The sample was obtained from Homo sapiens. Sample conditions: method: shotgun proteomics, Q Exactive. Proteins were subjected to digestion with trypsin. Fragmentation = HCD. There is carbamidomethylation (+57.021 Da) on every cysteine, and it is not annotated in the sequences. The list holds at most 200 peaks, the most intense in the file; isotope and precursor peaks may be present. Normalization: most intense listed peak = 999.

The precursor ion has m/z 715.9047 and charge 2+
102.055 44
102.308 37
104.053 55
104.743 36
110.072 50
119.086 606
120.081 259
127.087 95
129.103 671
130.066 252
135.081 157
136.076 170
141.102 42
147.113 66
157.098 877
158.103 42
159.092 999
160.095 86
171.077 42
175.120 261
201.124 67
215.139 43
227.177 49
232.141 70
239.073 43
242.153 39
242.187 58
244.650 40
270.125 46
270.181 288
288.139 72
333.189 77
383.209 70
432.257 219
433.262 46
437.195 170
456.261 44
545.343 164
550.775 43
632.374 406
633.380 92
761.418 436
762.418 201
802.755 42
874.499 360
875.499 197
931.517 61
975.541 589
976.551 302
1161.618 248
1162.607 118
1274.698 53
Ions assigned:
175.12,y1 +R
232.14,y2 +G
333.19,y3 +T
432.26,y4 +V
545.34,y5 +L
632.37,y6 +S
761.42,y7 +E
874.50,y8 +L
975.54,y9 +T
1161.62,y10 +W
1274.70,y11 +L
157.10,b1 +[+43.0058]-L
270.18,b2 +L
456.26,b3 +W
129.10,a1
242.19,a2
201.12,internal SL
215.14,internal TL
102.06,Imm-E
159.09,Imm-W
158.10,b1 13C
160.10,Imm-W 13C
433.26,y4 13C
633.38,y6 13C
762.42,y7 13C
875.50,y8 13C
976.55,y9 13C
Best candidate: [+43.0058]-LLWTLESLVTGR [firm]
Modified residues: carbamylation on the N-terminus
Chemical formula: C65H107N17O19
Calculated monoisotopic mass: 1429.7929 Da
Share of listed intensity explained: 72%
Backbone bonds with an ion: 11 of 11
Residues whose order the peaks leave open: none